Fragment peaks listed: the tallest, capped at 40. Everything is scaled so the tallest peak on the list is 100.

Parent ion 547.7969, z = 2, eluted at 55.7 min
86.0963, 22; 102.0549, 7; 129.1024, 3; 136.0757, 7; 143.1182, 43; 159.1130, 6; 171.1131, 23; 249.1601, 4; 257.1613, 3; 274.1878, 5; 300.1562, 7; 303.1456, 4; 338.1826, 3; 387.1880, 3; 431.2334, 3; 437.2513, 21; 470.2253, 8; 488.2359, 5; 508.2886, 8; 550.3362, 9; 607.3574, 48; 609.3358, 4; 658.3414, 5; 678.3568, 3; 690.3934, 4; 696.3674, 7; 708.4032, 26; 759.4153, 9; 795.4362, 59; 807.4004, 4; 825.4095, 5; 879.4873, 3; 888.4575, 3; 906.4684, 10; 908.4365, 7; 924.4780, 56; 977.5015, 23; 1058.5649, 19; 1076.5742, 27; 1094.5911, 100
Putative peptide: GLESTGIYRV
P(correct): 99%
Modifications: none; Elemental formula: C48H79N13O16; Monoisotopic mass: 1093.5768 Da; Mass error: +2.3 ppm; Bond coverage: 8 of 9; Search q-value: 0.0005; Protein match: Rho GTPase-activating protein 23 (ARHGAP23, Q9P227); Residues the ladder does not order: G1-L2
Marked peaks: {"274.1878": "y2", "437.2513": "y3", "550.3362": "y4", "607.3574": "y5", "708.4032": "y6", "795.4362": "y7", "924.4780": "y8", "171.1131": "b2", "300.1562": "b3", "387.1880": "b4", "488.2359": "b5", "658.3414": "b7", "977.5015": "b9", "257.1613": "y2-NH3", "690.3934": "y6-H2O", "906.4684": "y8-H2O", "470.2253": "b5-H2O", "143.1182": "a2", "1094.5911": "precursor", "86.0963": "imm(L/I)", "102.0549": "imm(E)", "136.0757": "imm(Y)"}

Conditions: Sample: Homo sapiens. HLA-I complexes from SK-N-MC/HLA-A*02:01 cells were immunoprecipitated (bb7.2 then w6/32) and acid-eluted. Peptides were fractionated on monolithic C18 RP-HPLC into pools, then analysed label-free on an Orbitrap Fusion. Sample details: run type: fraction series; strain: SK-N-MC expressing HLA-A*02:01; material: cells; health: Ewing sarcoma; treatment: untreated; extract: HLA class I peptides (bb7.2 immunoprecipitation); fraction: 9. The peptides under study were measured in the absence of a protease digestion step. The measurements were made on Orbitrap Fusion.